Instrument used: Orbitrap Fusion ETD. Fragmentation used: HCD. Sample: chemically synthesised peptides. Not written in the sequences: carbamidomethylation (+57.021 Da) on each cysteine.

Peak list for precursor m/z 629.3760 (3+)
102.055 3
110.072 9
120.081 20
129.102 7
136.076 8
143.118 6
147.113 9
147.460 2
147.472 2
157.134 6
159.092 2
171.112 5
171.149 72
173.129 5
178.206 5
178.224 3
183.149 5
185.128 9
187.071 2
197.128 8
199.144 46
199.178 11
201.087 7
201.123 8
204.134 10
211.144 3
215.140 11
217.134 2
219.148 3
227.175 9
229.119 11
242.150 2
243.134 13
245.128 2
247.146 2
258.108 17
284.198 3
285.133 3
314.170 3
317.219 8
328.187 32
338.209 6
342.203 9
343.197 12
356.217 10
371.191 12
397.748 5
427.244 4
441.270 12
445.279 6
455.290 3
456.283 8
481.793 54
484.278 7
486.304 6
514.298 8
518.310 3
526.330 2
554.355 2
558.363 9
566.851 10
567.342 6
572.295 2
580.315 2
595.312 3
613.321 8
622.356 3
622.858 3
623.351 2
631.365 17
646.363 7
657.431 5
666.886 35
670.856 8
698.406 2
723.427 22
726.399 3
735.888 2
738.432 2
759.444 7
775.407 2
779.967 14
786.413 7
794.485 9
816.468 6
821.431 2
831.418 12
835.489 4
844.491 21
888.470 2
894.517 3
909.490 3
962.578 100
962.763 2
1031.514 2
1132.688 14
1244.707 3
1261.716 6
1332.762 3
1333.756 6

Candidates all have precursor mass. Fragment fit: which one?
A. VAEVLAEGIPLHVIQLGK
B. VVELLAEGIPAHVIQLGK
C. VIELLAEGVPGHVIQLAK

B

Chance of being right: 0.99
Identified fragments: Imm-E (102.055), Imm-H (110.072), y1-H2O+ (129.102), int. GI-CO (143.118), y1+ (147.113), int. LA-CO (157.134), int. GI (171.112), a2+ (171.149), int. IP-CO (183.149), int. LA (185.128), int. EG (187.071), b2+ (199.144), int. LL-CO (199.178), int. AE (201.087), int. VE-CO (201.123), y2+ (204.134), int. IP (211.144), int. EL-CO (215.140), int. LL (227.175), int. VE (229.119), int. IQ (242.150), int. EL (243.134), int. AEG (258.108), int. LAE (314.170), y3+ (317.219), b3+ (328.187), int. ELL-H2O (338.209), int. VEL (342.203), int. ELL (356.217), int. LAEG (371.191), y7++ (397.748), b4+ (441.270), y4+ (445.279), int. VELL (455.290), y9++ (481.793), int. PAHVI (518.310), b5+ (554.355), y5+ (558.363), y11++ (566.851), y12-H2O++ (622.356), y12-NH3++ (622.858), y12-NH3++ isotope (623.351), y12++ (631.365), int. PAHVIQ (646.363), y6+ (657.431), y13++ (666.886), y14++ (723.427), y15++ (779.967), y7+ (794.485), y16-H2O++ (835.489), y16++ (844.491), y9+ (962.578), y11+ (1132.688), y12-NH3+ (1244.707), y12+ (1261.716), y13+ (1332.762)